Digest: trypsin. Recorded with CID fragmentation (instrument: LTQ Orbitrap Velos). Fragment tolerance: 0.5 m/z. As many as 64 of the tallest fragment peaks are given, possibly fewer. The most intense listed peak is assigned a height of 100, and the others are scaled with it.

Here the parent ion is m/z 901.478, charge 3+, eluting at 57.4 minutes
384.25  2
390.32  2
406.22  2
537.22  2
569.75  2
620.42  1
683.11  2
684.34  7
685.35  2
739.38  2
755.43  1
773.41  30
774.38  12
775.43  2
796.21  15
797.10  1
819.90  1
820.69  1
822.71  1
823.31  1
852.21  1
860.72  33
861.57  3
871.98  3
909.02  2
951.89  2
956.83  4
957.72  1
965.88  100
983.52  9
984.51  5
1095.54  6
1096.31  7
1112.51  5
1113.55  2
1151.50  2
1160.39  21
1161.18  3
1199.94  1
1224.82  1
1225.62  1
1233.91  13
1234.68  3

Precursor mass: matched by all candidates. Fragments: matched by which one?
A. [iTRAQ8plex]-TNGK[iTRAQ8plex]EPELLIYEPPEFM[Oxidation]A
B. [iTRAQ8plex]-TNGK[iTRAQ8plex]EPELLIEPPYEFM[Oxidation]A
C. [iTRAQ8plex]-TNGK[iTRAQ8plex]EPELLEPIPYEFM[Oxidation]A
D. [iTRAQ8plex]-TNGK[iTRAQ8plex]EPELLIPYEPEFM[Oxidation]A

Answer C: [iTRAQ8plex]-TNGK[iTRAQ8plex]EPELLEPIPYEFM[Oxidation]A.

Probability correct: 99%
Peak annotations: b12(2+) 965.88, b10(2+) 860.72, y6 773.41, b15(2+) 1160.39, b9(2+) 796.21, b16(2+) 1233.91, y6 M+1 774.38, y8 983.52, y8 M+1 984.51, y9 1112.51, b12-H2O(2+) 956.83, b7(2+) 683.11, y9 M+1 1113.55